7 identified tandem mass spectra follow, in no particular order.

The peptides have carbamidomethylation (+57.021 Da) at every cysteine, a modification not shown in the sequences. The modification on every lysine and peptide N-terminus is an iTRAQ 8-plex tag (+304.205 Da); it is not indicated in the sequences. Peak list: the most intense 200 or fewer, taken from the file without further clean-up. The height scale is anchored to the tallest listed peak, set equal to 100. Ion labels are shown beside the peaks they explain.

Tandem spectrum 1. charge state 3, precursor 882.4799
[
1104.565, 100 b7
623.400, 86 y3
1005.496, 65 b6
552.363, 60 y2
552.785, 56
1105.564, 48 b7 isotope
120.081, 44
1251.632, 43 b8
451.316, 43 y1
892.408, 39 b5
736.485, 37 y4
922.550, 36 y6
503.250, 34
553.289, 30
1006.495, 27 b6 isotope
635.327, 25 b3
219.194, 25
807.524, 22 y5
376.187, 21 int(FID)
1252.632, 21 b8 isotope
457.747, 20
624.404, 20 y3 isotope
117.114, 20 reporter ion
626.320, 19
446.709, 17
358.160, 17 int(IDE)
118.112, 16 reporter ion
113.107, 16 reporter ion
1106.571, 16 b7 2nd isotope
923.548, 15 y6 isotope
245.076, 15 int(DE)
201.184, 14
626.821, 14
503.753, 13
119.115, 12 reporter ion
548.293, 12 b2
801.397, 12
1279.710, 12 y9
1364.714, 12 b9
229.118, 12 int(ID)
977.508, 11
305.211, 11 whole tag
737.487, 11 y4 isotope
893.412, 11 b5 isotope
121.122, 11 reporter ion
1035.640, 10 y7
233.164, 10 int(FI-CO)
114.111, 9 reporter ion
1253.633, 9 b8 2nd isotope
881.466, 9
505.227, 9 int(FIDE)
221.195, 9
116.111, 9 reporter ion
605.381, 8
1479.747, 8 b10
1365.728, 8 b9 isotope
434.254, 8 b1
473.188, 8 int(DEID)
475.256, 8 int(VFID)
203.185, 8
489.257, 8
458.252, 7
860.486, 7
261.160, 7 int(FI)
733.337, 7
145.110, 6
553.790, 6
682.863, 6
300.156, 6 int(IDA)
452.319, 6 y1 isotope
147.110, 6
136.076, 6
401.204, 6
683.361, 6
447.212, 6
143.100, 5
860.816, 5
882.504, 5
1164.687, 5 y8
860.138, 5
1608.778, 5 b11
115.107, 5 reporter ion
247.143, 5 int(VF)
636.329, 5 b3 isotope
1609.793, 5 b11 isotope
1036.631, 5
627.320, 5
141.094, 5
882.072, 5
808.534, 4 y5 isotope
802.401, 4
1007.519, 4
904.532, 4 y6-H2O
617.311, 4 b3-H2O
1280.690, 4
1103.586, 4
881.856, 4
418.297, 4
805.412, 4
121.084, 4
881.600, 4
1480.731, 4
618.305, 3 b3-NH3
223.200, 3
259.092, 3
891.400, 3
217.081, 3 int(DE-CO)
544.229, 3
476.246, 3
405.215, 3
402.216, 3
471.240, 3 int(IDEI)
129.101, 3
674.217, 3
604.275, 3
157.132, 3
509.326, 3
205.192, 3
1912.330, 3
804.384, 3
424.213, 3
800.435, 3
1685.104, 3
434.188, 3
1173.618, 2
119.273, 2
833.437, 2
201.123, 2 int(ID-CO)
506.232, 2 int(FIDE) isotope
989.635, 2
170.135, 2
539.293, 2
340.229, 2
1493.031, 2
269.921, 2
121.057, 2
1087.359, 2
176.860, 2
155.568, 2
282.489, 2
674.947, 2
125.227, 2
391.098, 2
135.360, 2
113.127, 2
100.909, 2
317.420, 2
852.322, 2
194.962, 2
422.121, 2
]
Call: ENSPCIVFIDEIDAIATK isolated at M+2 (confident)

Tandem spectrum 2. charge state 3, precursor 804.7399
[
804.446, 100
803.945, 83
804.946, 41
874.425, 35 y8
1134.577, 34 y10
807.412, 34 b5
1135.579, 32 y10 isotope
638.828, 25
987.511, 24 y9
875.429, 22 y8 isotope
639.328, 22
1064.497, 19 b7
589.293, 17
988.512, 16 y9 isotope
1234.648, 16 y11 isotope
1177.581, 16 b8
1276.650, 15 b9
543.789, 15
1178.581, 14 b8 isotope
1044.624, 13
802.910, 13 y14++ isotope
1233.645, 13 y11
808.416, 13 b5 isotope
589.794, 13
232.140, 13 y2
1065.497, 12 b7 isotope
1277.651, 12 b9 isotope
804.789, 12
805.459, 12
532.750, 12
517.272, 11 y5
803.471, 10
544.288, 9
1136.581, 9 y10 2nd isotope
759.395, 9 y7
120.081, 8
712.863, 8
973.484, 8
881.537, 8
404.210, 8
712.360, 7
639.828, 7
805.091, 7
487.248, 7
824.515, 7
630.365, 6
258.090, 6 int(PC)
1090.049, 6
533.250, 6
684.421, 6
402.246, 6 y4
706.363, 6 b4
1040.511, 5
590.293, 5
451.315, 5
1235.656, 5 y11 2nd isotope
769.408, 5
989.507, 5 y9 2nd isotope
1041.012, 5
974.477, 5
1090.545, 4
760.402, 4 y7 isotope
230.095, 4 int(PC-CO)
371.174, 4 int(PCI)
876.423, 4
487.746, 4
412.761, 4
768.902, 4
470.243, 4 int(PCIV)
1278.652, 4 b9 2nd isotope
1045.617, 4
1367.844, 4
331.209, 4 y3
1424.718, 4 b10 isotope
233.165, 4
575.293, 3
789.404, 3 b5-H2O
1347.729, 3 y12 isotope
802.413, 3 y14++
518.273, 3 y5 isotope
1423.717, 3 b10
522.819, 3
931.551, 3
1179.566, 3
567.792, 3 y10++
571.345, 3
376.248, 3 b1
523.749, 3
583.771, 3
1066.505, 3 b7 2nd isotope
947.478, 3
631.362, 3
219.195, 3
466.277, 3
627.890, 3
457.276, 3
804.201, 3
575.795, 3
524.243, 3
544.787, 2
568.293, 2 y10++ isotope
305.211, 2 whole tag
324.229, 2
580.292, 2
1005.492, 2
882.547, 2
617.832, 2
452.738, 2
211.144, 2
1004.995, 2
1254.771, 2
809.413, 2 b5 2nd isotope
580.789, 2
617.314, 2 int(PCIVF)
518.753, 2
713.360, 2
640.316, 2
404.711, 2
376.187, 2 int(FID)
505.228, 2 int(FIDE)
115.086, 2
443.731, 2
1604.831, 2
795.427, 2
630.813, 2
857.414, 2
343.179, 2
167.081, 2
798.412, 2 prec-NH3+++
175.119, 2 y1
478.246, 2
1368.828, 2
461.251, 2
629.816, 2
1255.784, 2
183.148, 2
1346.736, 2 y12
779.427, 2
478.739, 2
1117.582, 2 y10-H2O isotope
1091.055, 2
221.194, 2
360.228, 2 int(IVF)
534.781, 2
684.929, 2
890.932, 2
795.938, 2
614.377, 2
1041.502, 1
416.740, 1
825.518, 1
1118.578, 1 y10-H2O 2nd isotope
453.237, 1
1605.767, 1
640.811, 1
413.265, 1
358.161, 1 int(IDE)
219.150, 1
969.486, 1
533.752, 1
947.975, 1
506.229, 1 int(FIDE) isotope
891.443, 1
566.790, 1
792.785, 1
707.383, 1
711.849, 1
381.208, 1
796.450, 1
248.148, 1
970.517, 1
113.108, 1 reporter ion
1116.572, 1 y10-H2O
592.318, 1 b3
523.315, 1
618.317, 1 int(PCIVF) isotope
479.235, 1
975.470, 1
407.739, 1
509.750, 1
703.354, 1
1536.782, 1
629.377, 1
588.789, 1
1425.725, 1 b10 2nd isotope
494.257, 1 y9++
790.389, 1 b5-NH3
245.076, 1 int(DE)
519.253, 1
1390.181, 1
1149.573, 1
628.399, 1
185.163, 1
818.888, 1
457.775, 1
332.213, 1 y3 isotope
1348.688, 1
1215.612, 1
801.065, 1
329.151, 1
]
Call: ASENTPCIVFIDEIDAVGR isolated at M+2 (confident)

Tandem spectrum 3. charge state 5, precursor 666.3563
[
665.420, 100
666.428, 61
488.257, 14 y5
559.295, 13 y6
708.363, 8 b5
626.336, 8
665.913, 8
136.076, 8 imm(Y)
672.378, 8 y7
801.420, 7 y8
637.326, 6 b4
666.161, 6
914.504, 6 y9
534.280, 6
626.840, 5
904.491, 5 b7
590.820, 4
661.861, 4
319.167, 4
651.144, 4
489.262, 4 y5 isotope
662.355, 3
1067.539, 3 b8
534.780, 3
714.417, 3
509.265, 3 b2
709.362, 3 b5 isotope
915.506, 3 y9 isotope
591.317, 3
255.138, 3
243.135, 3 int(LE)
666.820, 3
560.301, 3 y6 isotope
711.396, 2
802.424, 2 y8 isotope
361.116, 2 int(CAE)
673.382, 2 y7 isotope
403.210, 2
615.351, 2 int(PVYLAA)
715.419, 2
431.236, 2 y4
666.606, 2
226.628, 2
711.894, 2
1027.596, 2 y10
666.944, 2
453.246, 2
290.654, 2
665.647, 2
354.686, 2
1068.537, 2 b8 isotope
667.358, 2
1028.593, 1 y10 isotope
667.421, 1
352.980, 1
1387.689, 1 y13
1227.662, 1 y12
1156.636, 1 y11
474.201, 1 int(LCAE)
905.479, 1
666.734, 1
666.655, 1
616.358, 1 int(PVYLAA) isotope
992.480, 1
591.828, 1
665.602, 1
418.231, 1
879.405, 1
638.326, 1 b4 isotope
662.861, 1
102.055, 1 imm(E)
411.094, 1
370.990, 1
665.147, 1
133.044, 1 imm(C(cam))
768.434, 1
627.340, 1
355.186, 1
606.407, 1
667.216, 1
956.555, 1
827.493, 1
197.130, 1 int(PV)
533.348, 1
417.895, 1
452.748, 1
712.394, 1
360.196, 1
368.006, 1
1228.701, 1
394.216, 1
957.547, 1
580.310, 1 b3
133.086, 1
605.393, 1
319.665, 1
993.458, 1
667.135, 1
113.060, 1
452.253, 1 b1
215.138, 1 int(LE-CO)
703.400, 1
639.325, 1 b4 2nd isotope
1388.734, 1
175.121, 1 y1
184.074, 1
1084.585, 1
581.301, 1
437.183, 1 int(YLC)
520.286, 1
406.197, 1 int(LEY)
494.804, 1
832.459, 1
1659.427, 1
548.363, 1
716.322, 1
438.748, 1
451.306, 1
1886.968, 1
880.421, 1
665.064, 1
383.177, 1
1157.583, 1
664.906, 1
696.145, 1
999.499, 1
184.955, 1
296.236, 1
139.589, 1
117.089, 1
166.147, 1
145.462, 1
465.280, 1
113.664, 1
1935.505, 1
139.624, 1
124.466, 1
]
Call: M(+15.99)GAGAPVYLAAVLEYLCAEILELAGNAAR isolated at M+1 (confident)

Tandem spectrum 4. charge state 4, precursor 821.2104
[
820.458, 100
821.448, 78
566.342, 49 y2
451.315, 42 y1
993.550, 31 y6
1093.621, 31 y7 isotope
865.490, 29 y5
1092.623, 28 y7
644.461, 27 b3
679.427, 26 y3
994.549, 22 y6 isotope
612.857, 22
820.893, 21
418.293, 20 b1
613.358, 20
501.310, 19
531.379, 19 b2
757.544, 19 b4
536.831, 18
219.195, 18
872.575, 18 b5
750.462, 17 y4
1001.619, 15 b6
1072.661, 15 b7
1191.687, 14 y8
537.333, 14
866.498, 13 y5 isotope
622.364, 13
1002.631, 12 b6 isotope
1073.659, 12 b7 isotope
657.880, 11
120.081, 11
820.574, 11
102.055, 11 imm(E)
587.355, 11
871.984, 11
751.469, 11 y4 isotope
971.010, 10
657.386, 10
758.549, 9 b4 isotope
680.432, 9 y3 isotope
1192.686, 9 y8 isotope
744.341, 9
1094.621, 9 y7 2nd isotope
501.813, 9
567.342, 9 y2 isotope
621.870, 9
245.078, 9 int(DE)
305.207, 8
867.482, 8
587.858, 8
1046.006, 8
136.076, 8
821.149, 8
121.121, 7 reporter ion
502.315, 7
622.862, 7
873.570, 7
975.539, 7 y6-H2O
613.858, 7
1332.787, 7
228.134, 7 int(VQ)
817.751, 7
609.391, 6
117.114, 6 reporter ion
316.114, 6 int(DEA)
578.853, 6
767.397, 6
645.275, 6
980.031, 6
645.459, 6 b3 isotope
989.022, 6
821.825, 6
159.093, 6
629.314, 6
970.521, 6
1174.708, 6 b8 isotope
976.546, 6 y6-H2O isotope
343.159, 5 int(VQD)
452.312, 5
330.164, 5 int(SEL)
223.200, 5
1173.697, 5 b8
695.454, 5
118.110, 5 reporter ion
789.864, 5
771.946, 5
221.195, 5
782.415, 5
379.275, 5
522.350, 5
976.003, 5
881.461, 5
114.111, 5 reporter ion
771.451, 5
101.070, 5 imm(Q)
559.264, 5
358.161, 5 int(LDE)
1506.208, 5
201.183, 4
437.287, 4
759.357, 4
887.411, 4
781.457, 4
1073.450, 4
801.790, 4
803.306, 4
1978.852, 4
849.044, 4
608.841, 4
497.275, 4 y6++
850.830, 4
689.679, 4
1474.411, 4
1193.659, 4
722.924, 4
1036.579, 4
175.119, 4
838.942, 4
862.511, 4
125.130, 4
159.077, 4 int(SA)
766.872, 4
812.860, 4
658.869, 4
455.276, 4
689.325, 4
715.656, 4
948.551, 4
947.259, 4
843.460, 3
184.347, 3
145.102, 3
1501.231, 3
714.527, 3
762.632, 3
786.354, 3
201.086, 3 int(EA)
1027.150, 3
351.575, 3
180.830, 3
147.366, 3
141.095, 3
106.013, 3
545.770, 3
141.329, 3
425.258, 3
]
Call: ILLLDEATSALDAESELVVQDALDK isolated at M+2 (confident)

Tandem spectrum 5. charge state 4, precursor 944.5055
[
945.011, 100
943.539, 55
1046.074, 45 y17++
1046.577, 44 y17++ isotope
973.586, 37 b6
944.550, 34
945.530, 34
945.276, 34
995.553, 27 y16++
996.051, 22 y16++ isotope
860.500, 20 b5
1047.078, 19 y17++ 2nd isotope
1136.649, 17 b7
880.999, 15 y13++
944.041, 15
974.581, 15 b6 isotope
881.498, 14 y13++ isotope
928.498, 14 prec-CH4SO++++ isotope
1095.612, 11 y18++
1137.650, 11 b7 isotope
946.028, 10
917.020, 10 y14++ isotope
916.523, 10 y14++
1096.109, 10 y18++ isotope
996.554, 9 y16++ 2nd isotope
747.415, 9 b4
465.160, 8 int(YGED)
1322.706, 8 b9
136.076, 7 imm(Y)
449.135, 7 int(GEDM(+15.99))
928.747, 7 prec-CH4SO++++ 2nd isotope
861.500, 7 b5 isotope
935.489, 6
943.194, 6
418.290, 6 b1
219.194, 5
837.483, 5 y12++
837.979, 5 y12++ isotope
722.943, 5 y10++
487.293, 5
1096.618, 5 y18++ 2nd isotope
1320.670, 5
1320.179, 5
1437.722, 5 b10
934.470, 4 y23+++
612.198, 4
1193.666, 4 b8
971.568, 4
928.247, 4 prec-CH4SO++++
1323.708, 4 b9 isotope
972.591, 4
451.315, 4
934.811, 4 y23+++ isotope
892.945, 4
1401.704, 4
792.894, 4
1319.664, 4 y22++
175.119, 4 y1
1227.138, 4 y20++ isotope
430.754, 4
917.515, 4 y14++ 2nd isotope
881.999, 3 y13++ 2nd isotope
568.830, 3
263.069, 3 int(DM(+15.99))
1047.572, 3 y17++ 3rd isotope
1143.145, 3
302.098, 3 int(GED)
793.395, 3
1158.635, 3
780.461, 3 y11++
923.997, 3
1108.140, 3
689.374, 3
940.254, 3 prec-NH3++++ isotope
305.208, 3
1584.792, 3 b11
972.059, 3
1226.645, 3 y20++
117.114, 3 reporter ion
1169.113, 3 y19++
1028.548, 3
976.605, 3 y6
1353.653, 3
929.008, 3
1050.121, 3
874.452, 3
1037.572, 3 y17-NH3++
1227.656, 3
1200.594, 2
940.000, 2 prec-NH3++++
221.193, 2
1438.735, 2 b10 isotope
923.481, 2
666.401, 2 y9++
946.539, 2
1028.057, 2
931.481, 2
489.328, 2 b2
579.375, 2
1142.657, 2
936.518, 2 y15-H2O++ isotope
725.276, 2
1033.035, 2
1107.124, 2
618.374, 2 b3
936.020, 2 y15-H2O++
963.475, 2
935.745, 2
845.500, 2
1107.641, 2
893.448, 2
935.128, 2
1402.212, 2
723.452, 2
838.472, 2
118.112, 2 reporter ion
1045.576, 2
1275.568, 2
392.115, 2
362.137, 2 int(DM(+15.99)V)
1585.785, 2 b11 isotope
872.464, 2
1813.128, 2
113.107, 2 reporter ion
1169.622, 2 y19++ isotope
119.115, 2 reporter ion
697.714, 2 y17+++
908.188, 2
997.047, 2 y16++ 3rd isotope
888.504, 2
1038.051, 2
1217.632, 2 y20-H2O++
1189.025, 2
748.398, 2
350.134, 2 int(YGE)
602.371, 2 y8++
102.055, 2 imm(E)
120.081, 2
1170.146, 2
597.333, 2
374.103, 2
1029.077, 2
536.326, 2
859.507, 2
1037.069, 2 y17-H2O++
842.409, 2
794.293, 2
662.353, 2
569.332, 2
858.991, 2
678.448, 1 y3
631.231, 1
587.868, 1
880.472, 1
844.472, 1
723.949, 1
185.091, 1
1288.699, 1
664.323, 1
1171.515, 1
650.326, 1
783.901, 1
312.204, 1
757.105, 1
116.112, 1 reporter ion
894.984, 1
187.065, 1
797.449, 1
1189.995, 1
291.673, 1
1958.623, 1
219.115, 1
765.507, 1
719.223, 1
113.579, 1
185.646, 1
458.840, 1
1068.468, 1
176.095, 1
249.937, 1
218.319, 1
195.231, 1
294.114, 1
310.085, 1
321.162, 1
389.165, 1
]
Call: LAEEIIYGEDM(+15.99)VTTGASNDIQQVANIAKR isolated at M+1 (confident)

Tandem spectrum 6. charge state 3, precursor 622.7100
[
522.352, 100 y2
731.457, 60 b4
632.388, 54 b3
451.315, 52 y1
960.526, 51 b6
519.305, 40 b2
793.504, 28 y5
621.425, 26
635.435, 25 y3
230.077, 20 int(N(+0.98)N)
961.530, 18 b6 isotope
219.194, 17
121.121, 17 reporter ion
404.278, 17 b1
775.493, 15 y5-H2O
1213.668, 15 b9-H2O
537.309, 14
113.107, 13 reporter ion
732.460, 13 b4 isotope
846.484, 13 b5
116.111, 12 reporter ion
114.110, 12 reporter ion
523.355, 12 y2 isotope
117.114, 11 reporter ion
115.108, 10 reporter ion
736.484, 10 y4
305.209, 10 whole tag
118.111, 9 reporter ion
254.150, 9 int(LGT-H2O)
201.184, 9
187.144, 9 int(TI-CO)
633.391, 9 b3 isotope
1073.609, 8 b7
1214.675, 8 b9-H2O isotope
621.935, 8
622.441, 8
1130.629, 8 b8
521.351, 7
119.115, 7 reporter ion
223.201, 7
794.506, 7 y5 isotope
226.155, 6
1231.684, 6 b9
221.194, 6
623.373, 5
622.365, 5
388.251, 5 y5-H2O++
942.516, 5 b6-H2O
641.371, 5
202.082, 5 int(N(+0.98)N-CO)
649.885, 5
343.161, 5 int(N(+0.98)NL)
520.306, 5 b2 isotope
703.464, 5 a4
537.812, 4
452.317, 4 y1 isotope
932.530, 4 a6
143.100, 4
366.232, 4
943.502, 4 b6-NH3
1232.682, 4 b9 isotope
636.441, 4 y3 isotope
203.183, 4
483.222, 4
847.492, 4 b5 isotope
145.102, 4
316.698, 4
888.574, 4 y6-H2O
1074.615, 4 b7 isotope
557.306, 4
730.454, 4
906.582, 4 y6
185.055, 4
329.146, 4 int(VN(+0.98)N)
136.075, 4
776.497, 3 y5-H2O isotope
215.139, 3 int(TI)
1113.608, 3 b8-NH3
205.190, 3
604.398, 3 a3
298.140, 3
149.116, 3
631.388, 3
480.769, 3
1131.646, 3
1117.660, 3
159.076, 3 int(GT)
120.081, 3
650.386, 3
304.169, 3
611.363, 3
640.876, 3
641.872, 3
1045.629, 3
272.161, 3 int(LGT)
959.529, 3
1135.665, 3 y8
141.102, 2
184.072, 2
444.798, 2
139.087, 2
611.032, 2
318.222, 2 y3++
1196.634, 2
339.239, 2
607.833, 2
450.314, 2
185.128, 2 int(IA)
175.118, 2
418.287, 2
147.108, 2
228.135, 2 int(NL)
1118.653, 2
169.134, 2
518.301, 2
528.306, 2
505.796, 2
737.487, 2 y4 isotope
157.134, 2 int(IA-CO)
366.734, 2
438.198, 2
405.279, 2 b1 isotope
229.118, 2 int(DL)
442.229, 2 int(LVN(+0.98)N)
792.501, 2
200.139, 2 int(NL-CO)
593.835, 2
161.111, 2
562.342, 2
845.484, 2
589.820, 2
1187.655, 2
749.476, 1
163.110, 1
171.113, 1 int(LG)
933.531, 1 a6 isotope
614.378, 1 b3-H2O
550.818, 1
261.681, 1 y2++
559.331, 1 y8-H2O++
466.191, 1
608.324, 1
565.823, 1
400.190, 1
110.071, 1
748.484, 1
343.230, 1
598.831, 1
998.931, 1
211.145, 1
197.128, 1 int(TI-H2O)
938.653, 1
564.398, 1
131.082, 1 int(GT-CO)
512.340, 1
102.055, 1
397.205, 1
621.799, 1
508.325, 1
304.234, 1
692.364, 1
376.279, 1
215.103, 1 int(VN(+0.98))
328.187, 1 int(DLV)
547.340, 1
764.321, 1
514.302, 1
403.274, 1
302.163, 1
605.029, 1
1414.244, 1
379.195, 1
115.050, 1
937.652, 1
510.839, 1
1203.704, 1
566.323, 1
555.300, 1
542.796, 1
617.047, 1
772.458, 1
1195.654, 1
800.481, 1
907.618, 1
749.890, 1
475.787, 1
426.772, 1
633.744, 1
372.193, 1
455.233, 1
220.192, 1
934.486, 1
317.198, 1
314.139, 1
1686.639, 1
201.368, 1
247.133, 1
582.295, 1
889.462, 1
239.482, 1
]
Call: VDLVN(+0.98)NLGTIAK (probable); else VDLVNN(+0.98)LGTIAK (unlikely)

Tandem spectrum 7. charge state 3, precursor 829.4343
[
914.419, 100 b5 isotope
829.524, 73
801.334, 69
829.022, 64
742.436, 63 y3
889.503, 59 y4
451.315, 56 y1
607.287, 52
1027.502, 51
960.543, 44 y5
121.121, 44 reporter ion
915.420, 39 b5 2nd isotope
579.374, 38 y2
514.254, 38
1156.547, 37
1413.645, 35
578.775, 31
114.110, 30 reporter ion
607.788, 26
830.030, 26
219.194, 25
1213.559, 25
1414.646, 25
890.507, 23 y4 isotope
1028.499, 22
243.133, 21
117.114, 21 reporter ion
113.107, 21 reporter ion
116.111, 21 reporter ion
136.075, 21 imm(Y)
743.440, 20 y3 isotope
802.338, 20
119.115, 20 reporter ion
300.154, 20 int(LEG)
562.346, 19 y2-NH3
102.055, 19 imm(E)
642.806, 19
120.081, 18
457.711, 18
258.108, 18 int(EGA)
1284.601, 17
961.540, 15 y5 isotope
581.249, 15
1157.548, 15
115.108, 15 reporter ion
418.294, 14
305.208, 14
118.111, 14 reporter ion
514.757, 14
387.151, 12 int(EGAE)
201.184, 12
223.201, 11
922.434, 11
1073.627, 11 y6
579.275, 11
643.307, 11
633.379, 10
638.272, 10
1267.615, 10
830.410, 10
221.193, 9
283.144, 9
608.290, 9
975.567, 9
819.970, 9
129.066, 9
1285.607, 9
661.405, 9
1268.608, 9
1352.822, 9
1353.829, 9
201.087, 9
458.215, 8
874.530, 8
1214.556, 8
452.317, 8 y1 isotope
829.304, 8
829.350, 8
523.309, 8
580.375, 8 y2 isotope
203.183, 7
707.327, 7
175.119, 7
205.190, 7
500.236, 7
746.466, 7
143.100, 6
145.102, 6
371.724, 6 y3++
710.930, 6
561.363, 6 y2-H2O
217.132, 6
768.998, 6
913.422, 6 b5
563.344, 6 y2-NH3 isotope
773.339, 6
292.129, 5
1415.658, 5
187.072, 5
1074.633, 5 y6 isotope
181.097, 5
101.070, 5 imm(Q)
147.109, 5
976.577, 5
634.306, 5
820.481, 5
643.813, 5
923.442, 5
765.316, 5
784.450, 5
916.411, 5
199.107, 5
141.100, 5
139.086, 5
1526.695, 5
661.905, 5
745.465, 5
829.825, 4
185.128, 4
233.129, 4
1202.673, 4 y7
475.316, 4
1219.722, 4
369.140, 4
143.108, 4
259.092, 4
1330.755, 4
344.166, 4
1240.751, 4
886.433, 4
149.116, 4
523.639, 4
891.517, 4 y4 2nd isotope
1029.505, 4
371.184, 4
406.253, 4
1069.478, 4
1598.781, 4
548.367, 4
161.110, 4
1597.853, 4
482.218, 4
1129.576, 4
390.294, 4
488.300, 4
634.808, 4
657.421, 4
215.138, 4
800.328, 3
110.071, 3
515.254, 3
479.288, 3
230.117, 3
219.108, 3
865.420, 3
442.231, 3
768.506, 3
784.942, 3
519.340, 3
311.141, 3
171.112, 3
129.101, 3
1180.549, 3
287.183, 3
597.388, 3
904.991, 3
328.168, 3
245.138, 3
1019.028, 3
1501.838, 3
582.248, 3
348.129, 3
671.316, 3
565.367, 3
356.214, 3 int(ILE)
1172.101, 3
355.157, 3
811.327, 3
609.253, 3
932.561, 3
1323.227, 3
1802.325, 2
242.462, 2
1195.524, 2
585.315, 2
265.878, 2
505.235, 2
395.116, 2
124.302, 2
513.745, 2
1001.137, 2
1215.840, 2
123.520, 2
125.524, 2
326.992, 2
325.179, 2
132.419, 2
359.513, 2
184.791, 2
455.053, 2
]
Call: CDGYILEGAELAFYQK isolated at M+1 (confident)

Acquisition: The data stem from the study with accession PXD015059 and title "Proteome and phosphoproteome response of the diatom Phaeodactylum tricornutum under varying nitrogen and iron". Organism of origin: Phaeodactylum tricornutum. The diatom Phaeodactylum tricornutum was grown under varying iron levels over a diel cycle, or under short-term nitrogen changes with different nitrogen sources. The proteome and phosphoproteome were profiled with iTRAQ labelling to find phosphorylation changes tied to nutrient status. The proteins underwent trypsin digestion. Measurements were performed with LTQ Orbitrap Velos as the instrument.